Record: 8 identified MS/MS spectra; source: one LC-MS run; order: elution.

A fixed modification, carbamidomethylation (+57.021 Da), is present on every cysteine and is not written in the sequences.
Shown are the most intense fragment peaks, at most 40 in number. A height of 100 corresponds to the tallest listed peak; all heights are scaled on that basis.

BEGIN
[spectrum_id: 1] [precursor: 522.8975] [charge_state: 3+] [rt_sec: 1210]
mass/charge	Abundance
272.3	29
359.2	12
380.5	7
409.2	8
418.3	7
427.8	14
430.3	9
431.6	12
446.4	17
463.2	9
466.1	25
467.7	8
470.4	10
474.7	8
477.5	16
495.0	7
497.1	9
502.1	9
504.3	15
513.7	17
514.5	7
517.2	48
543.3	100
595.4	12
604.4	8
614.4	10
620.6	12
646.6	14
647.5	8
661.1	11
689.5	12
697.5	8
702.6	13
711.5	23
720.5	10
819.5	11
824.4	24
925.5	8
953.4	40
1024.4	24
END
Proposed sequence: GVHDGEGGDEAPSPSR
ID confidence: 0.99
Chemical formula: C62H95N21O27
Error: +0.0 ppm
Intensity explained: 56%
Backbone bonds with an ion: 8 of 15
Fragment ions: 272.3: y5^2+ | 359.2: y3 | 409.2: b4 | 446.4: y4 | 466.1: b5 | 477.5: b10^2+ | 517.2: prec-H2O^3+ | 543.3: y5 | 595.4: b6 | 614.4: y6 | 824.4: b9 | 953.4: b10 | 1024.4: b11

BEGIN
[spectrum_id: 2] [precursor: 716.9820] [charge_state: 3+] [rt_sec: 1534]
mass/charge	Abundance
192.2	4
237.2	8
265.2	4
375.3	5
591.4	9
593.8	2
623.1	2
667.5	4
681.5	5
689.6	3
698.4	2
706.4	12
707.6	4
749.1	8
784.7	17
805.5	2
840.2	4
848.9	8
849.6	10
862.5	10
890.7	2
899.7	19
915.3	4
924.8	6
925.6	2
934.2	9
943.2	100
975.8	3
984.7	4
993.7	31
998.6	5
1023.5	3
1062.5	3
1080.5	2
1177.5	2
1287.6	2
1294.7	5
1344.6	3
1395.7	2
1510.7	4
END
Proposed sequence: YTSTEAYRDAEGVDTDAER
ID confidence: 0.99
Chemical formula: C88H133N25O38
Error: -0.1 ppm
Intensity explained: 80%
Backbone bonds with an ion: 14 of 18
Fragment ions: 237.2: a2 | 265.2: b2 | 375.3: y3 | 591.4: y5 | 667.5: y12^2+ | 706.4: y6 | 707.6: y6 13C | 749.1: y13^2+ | 784.7: y14^2+ | 805.5: y7 | 840.2: y15-H2O^2+ | 848.9: y15^2+ | 862.5: y8 | 890.7: y16-H2O^2+ | 899.7: y16^2+ | 934.2: y17-H2O^2+ | 943.2: y17^2+ | 984.7: y18-H2O^2+ | 993.7: y18^2+ | 1062.5: y10 | 1177.5: y11 | 1287.6: b11 | 1344.6: b12

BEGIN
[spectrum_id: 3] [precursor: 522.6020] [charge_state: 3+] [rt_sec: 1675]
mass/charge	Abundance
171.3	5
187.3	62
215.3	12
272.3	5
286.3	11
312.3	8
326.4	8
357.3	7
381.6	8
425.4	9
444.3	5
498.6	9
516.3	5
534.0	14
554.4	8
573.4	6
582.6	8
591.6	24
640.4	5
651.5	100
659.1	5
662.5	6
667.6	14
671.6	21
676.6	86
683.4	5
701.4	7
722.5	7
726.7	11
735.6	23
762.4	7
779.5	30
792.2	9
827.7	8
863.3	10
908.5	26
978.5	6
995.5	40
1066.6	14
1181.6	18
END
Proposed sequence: TIGLDASEQPELHR
ID confidence: 0.99
Chemical formula: C66H108N20O24
Error: -0.2 ppm
Intensity explained: 79%
Backbone bonds with an ion: 11 of 13
Fragment ions: 187.3: a2 | 215.3: b2 | 272.3: b3 | 286.3: b6^2+ | 312.3: y2 | 326.4: y5^2+ | 357.3: a4 | 425.4: y3 | 498.6: y8^2+ | 534.0: y9^2+ | 554.4: y4 | 582.6: y10-H2O^2+ | 591.6: y10^2+ | 640.4: b7-H2O | 651.5: y5 | 667.6: y12-H2O^2+ | 676.6: y12^2+ | 762.4: y6-NH3 | 779.5: y6 | 908.5: y7 | 978.5: y8-NH3 | 995.5: y8 | 1066.6: y9 | 1181.6: y10

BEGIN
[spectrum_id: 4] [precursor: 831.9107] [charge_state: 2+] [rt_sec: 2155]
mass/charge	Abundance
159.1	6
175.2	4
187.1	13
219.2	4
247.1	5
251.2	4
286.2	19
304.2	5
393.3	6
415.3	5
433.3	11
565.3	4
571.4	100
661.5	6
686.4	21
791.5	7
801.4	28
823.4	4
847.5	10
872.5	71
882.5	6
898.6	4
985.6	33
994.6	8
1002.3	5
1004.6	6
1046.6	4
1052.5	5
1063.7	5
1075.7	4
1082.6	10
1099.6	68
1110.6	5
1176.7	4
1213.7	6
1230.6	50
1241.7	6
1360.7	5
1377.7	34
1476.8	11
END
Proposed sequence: SVVFMNLADDPAVER
ID confidence: 0.99
Chemical formula: C72H115N19O24S
Error: -0.9 ppm
Intensity explained: 84%
Backbone bonds with an ion: 11 of 14
Fragment ions: 159.1: a2 | 175.2: y1 | 187.1: b2 | 286.2: b3 | 304.2: y2 | 415.3: b4-H2O | 433.3: b4 | 571.4: y5 | 661.5: b6-NH3 | 686.4: y6 | 791.5: b7 | 801.4: y7 | 872.5: y8 | 985.6: y9 | 1082.6: y10-NH3 | 1099.6: y10 | 1213.7: y11-NH3 | 1230.6: y11 | 1360.7: y12-NH3 | 1377.7: y12 | 1476.8: y13

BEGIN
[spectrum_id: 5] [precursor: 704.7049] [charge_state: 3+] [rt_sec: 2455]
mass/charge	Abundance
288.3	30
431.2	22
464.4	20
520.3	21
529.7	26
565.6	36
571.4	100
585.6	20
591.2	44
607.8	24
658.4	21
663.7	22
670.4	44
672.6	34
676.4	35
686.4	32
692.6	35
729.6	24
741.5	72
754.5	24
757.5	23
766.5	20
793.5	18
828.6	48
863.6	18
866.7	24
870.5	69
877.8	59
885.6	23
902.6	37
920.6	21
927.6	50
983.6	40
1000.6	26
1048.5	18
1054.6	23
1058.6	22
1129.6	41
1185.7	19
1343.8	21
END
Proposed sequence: IAEDTGAVAVMALEAVPADIR
ID confidence: 0.99
Chemical formula: C91H154N24O31S
Error: -0.2 ppm
Intensity explained: 57%
Backbone bonds with an ion: 11 of 20
Fragment ions: 288.3: y2 | 464.4: b10^2+ | 529.7: b11^2+ | 565.6: b12^2+ | 571.4: y5 | 658.4: b7 | 670.4: y6 | 686.4: b14^2+ | 741.5: y7 | 754.5: y15-H2O^2+ | 757.5: b8 | 828.6: b9 | 870.5: y8 | 927.6: b10 | 983.6: y9 | 1054.6: y10 | 1058.6: b11 | 1129.6: b12 | 1185.7: y11

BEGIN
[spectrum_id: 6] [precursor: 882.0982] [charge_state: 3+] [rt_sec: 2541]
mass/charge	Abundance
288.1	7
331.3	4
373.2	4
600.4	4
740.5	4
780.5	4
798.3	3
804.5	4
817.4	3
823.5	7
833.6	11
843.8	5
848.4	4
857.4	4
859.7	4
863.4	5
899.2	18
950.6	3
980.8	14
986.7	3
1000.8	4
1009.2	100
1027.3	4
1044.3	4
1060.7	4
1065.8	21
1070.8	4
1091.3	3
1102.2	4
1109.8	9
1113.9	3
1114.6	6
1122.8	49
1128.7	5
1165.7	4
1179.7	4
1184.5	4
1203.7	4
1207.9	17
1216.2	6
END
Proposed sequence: TEGINIGYMAFNIAAVEEFQDRR
ID confidence: 0.90
Chemical formula: C116H178N32O37S
Error: -0.9 ppm
Intensity explained: 67%
Backbone bonds with an ion: 8 of 22
Fragment ions: 288.1: b3 | 331.3: y2 | 373.2: a4 | 833.6: y14^2+ or b16^2+ | 848.4: b8 | 899.2: y15^2+ | 980.8: y16^2+ | 1009.2: y17^2+ | 1065.8: y18^2+ | 1122.8: y19^2+ | 1203.7: y10-NH3 | 1207.9: y21^2+

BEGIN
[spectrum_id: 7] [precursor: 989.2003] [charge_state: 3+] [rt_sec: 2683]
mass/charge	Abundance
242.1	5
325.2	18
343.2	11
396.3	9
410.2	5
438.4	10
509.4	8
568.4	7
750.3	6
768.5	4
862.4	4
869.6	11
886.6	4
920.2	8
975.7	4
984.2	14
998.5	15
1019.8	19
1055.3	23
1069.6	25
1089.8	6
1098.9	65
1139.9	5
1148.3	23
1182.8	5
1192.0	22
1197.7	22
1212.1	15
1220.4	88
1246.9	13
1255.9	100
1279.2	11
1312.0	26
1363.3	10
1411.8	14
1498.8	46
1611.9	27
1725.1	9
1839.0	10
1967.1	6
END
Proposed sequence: GALTIAGSVSAAQNLISTLKAETSLYETR
ID confidence: 0.99
Chemical formula: C128H217N35O45
Error: +0.8 ppm
Intensity explained: 90%
Backbone bonds with an ion: 21 of 28
Fragment ions: 242.1: b3 | 325.2: b4-H2O | 343.2: b4 | 438.4: b5-H2O | 509.4: b6-H2O | 568.4: y4 | 768.5: y6 | 869.6: y7 | 920.2: y16^2+ | 984.2: y17^2+ | 998.5: y8 | 1019.8: y18^2+ | 1055.3: y19^2+ | 1069.6: y9 | 1089.8: y20-H2O^2+ | 1098.9: y20^2+ | 1148.3: y21^2+ | 1182.8: y22-H2O^2+ | 1192.0: y22^2+ | 1197.7: y10 | 1220.4: y23^2+ | 1246.9: y24-H2O^2+ | 1255.9: y24^2+ | 1312.0: y25^2+ | 1411.8: y12 | 1498.8: y13 | 1611.9: y14 | 1725.1: y15 | 1839.0: y16 | 1967.1: y17

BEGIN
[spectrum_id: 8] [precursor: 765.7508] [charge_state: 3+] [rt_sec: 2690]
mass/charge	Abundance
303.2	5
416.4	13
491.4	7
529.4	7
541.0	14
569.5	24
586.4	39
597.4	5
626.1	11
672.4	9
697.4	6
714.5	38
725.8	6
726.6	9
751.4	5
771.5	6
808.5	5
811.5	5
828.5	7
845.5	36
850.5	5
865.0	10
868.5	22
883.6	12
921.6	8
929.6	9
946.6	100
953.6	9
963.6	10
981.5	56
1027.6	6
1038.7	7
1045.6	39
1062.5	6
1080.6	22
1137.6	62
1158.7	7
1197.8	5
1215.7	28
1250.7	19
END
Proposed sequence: VPIVDGDDGLVGLVTMQGILQR
ID confidence: 0.99
Chemical formula: C100H171N27O32S
Error: +0.1 ppm
Intensity explained: 88%
Backbone bonds with an ion: 13 of 21
Fragment ions: 303.2: y2 | 416.4: y3 | 529.4: y4 | 541.0: b11^2+ | 569.5: b12^2+ | 586.4: y5 | 626.1: b13^2+ | 697.4: y6-NH3 | 714.5: y6 | 725.8: b15^2+ | 811.5: b8 | 828.5: y7-NH3 | 845.5: y7 | 850.5: b9-H2O | 868.5: b9 | 929.6: y8-NH3 | 946.6: y8 | 953.6: a10 | 963.6: b10-H2O | 981.5: b10 | 1027.6: y9-H2O | 1045.6: y9 | 1062.5: b11-H2O | 1080.6: b11 | 1137.6: b12 | 1158.7: y10 | 1197.8: y11-H2O | 1215.7: y11 | 1250.7: b13

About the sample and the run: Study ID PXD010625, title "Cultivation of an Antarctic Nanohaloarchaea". Sample conditions: run type: fraction series; organism: Candidatus Nanohaloarchaeum antarcticus with Halorubrum lacusprofundi (enrichment co-culture); material: cells (whole cell protein extract); extract: SDS-PAGE gel slice, in-gel trypsin digest; fraction: gel slice 52-95 kDa. Proteolysis was carried out with trypsin. Acquisition was done on Orbitrap Fusion Lumos. Expect fragment mass errors of up to 0.5 m/z.